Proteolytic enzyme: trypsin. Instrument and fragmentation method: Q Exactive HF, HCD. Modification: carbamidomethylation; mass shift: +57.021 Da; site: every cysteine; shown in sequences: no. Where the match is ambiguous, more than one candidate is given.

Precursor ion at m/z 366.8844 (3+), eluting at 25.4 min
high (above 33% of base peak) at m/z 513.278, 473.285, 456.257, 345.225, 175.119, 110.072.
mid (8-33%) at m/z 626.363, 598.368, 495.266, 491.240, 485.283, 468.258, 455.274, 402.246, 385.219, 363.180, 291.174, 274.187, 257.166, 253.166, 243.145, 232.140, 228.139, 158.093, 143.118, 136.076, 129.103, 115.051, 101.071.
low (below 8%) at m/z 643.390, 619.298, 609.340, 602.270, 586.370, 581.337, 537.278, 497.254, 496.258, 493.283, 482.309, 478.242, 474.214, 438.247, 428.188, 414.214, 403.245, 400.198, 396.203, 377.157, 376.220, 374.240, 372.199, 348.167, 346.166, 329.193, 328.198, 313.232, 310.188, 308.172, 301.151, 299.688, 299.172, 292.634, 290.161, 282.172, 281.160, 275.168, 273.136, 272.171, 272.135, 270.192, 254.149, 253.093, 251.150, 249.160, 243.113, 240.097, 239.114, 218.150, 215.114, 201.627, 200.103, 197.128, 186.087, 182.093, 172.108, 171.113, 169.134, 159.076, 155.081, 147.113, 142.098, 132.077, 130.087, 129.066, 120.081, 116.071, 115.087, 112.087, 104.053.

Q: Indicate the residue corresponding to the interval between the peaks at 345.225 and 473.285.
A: The observed gap, 128.060, agrees with the residue mass of glutamine (Q), 128.059.

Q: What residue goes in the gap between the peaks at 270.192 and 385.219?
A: The interval measures 115.027 and matches aspartate (D), residue mass 115.027.

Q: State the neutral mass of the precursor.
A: 1097.631 Da [(m/z − 1.00728) × 3].

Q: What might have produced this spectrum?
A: IRDQIQAVR 0.99

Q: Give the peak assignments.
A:
y1 175.12
y2 274.19
y3 345.23
y4 473.29
y5 586.37
y8(2+) 493.28
b2 270.19
b3 385.22
b4 513.28
b5 626.36
y1-NH3 158.09
y3-NH3 328.20
y4-H2O 455.27
y4-NH3 456.26
b2-NH3 253.17
b4-H2O 495.27
b4-NH3 496.26
b5-NH3 609.34
a4 485.28
a5 598.37
AV-CO internal 143.12
AV internal 171.11
QA-CO internal 172.11
QA internal 200.10
RD internal 272.14
QAV internal 299.17
RDQ internal 400.20
imm Q 101.07
imm R-NH3 112.09

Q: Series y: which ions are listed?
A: y1, y2, y3, y4, y5 and y8.

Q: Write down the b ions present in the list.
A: b2, b3, b4 and b5.

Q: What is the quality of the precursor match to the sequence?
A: With a calculated m/z of 366.8841, the error comes to +0.8 ppm.